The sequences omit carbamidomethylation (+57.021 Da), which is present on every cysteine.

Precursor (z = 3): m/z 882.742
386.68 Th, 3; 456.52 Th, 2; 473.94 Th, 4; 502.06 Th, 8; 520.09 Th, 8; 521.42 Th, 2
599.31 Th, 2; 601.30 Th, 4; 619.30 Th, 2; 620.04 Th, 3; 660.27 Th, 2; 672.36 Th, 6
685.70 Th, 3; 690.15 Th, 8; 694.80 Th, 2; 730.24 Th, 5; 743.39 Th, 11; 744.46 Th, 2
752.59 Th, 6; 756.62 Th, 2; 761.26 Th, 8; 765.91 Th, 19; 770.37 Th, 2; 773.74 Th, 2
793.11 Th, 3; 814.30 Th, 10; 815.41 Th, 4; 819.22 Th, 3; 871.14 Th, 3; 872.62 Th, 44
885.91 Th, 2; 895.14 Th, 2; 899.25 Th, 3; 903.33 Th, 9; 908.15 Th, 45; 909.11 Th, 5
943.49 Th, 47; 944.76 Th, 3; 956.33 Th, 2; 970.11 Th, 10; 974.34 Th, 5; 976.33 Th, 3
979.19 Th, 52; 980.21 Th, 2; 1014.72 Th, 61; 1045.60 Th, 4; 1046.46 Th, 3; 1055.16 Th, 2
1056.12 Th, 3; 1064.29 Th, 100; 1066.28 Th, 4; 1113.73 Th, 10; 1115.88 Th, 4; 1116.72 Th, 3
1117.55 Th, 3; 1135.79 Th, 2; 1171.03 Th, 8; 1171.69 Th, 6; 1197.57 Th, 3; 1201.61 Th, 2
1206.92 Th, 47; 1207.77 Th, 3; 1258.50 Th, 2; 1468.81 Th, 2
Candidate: SFADVVAAAAAAAAAAT[+79.9663]GDRTSNSGAGSK (0.30); else SFADVVAAAAAAAAAATGDRTS[+79.9663]NSGAGSK (0.25); else SFADVVAAAAAAAAAATGDRTSNS[+79.9663]GAGSK (0.15); else SFADVVAAAAAAAAAATGDRTSNSGAGS[+79.9663]K (0.15)
Observed mass: 2645.204 Da
Peak labels (best match): b5-H2O = 502.06 | b5 = 520.09 | b6 = 619.30 | y14-H2O^2 = 685.70 | b7 or y8-NH3 = 690.15 | y14^2 = 694.80 | y15^2 = 730.24 | b8 = 761.26 | y16^2 = 765.91 | b9-H2O = 814.30 | b9-H2O 13C = 815.41 | y19^2 = 872.62 | b10 = 903.33 | y20^2 = 908.15 | y21^2 = 943.49 | b11-H2O = 956.33 | y22-H2O^2 or b21^2 = 970.11 | b11 = 974.34 | y22^2 = 979.19 | y23^2 = 1014.72 | y24^2 = 1064.29 | y25^2 = 1113.73 | y26^2 = 1171.03 | b28-H3PO4^2 = 1201.61 | b27^2 or y27^2 = 1206.92 | b15 = 1258.50

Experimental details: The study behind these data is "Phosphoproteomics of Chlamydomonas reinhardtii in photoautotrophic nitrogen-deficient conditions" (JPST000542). Experimental condition: organism: Chlamydomonas reinhardtii; material: cells; genotype: wild type; medium: photoautotrophic, nitrogen-deficient, air with 5% CO2. Proteolysis: trypsin. Acquired on LTQ Orbitrap. Fragment m/z values are accurate only to about 0.5.